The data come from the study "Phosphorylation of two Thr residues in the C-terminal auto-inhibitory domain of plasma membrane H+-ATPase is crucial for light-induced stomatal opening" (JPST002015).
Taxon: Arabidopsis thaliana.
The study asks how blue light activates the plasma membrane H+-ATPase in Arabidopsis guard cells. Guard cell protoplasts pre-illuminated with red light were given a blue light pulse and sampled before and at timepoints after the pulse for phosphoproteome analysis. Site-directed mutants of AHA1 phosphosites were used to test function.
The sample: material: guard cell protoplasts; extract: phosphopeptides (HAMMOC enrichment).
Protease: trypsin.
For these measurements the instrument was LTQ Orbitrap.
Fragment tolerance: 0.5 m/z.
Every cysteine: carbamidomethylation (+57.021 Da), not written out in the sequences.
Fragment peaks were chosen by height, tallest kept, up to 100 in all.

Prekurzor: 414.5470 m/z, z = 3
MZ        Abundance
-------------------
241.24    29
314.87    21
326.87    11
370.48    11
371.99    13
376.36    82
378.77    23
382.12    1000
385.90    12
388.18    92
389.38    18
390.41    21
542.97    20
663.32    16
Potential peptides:
1. RRVS(+79.97)FQGVGR [90%]
Modified residues: phosphorylation on S4 | Chemical formula: C49H85N20O16P | Theoretical neutral mass: 1240.6190 Da | Precursor error: +0.1 ppm | Order not fixed by the main ion series: R1-S4, F5-Q6, G7-R10
Fragment ions: 388.18 y4; 663.32 y6; 241.24 b4-H3PO4^2; 314.87 b5-H3PO4^2; 378.77 b6-H3PO4^2; 382.12 parent-H3PO4^3